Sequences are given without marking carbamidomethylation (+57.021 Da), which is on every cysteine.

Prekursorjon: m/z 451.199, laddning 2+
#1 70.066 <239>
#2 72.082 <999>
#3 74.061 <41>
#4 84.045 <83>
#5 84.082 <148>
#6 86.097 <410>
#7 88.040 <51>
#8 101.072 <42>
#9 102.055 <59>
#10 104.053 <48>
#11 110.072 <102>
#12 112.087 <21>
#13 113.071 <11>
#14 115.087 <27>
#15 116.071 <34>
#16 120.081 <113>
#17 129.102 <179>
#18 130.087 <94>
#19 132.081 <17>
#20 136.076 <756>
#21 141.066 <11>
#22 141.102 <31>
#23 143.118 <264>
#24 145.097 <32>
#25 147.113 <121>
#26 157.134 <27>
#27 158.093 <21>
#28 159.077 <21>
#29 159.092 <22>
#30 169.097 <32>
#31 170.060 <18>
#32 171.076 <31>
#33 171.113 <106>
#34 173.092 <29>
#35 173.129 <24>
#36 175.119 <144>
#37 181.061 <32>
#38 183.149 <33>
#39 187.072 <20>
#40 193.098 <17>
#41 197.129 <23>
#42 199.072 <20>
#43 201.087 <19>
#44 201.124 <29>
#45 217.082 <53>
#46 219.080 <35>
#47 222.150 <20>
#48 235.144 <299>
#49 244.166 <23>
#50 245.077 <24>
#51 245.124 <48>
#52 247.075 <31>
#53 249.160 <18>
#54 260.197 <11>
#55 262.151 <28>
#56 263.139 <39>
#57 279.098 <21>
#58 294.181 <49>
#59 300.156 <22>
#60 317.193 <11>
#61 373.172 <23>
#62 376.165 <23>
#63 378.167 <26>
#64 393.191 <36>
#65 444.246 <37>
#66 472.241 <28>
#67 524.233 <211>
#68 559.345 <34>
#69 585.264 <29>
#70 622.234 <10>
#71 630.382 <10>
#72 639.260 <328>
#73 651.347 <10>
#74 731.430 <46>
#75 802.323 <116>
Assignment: VYDMMSR (high)
PTMs: none
Theoretical neutral mass: 900.3834 Da
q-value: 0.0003
Fragment matches: {"y1": 175.119, "y2": 262.151, "y3": 393.191, "y4": 524.233, "y5": 639.260, "y6": 802.323, "b2": 263.139, "b3": 378.167, "y1-NH3": 158.093, "y3-NH3": 376.165, "b5-H2O": 622.234, "a2": 235.144, "int. MS": 219.080, "int. DM": 247.075, "int. YD": 279.098, "imm(V)": 72.082, "imm(D)": 88.040, "imm(M)": 104.053, "imm(R-NH3)": 112.087, "imm(Y)": 136.076}

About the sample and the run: Proteins were proteolysed with trypsin. The mass spectrometer was Q Exactive.